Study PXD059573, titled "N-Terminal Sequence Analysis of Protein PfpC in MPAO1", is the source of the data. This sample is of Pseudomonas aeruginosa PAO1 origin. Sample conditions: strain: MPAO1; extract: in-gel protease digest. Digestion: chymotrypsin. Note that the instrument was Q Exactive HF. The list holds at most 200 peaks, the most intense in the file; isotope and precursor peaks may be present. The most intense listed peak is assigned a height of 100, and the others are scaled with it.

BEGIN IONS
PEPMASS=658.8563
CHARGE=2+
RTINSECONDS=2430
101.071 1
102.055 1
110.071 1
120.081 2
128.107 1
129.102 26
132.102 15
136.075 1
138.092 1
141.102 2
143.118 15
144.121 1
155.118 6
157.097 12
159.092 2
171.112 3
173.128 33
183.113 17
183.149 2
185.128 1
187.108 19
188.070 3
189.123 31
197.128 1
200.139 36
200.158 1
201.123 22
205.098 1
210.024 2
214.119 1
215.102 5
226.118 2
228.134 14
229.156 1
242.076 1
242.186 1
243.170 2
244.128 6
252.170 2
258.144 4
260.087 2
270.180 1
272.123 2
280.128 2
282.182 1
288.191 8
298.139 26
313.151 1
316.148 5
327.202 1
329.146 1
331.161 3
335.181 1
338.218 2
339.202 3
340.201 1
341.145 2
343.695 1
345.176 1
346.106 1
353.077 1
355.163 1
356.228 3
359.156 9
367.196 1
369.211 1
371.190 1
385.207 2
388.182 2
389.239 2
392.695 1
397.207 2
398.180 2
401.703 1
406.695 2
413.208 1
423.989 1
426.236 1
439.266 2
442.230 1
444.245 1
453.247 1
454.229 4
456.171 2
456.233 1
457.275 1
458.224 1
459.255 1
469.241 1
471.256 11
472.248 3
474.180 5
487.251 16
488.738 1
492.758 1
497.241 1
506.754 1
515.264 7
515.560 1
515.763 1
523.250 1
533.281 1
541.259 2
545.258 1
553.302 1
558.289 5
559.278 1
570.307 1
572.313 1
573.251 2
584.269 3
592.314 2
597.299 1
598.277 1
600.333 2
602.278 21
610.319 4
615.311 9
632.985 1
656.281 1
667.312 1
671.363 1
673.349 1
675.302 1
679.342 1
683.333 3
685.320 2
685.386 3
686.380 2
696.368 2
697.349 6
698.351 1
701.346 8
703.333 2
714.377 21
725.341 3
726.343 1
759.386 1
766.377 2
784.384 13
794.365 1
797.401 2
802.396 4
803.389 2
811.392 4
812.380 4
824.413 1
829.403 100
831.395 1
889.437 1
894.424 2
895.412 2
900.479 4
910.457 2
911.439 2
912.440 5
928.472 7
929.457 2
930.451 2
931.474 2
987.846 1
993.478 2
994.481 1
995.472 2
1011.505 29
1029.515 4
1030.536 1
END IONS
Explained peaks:
mz,ion
132.102,y(1)
189.123,y(2)
288.191,y(3)
389.239,y(4)
228.134,b(2)
356.228,b(3)
471.256,b(4)
558.289,b(5)
615.311,b(6)
714.377,b(7)
829.403,b(8)
928.472,b(9)
1029.515,b(10)
515.264,b(10)²⁺
171.112,y(2)-H2O
270.180,y(3)-H2O
338.218,b(3)-H2O
339.202,b(3)-NH3
453.247,b(4)-H2O
454.229,b(4)-NH3
541.259,b(5)-NH3
597.299,b(6)-H2O
598.277,b(6)-NH3
696.368,b(7)-H2O
697.349,b(7)-NH3
811.392,b(8)-H2O
812.380,b(8)-NH3
406.695,b(8)-NH3²⁺
910.457,b(9)-H2O
911.439,b(9)-NH3
1011.505,b(10)-H2O
506.754,b(10)-NH3²⁺
200.139,a(2)
686.380,a(7)
900.479,a(9)
129.102,int GV-CO
157.097,int GV
173.128,int VT-CO
183.113,int VT-H2O
187.108,int VD-CO
201.123,int VT
215.102,int VD
242.076,int DSG-H2O
242.186,int LK
244.128,int KD
258.144,int TVG
260.087,int DSG
272.123,int GVD
298.139,int DVT-H2O
313.151,int KDS-H2O
316.148,int DVT
331.161,int KDS
359.156,int DSGV
371.190,int GVDV
388.182,int KDSG
444.245,int LKDS
515.763,b(10)²⁺ iso1
698.351,b(7)-NH3 iso1
Assignment: NLKDSGVDVTVGL (confident, 99%)
Modified residues: none
Cleavages seen: 11 of 12
Organism: Pseudomonas aeruginosa
Termini: one end was not made by the enzyme